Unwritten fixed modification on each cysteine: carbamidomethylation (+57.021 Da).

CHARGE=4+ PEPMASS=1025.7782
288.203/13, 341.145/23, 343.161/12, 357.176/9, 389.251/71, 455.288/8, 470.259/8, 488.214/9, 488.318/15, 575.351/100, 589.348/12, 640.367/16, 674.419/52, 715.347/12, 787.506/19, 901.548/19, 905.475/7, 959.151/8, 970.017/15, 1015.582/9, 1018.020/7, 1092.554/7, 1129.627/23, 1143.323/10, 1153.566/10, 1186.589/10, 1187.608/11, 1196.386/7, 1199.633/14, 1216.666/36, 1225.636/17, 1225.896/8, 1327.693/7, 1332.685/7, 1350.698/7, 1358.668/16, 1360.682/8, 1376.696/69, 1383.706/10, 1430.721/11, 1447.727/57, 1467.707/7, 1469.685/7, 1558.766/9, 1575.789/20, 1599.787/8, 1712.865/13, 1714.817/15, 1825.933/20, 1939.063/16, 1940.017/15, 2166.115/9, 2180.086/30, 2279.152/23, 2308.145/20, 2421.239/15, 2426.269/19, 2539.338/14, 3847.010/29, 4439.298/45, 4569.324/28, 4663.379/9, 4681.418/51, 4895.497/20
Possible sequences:
#1 ILIDQGLADTFYPHQLLPENFVQACSNNNLVSVTLR | near certain
Backbone bonds with an ion: 21 of 35 | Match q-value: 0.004 | Observed mass: 4099.084 Da
Fragment matches: 288.203 = y2, 341.145 = internal PEN, 357.176 = internal IDQ, 389.251 = y3, 455.288 = b4, 470.259 = internal LIDQ, 488.214 = internal PENF, 488.318 = y4, 575.351 = y5, 589.348 = internal PHQLL, 640.367 = b6, 674.419 = y6, 787.506 = y7, 901.548 = y8, 970.017 = b17 2+, 1015.582 = y9, 1129.627 = y10, 1199.633 = y11-NH3, 1216.666 = y11, 1332.685 = b12-H2O, 1350.698 = b12, 1358.668 = y12-H2O, 1376.696 = y12, 1430.721 = b13-NH3, 1447.727 = b13, 1558.766 = y14-NH3, 1575.789 = y14, 1712.865 = b15, 1825.933 = b16, 1939.063 = b17, 2279.152 = b20, 2426.269 = b21

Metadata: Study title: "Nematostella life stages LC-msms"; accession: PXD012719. Sample source (organism): Nematostella vectensis. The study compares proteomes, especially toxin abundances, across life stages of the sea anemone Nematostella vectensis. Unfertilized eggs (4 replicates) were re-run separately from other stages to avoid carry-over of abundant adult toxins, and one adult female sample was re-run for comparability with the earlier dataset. Digestion protease: trypsin. The mass spectrometer was Q Exactive. These are deconvoluted peaks, so an ion of higher charge, the precursor included, can appear at its 1+ m/z.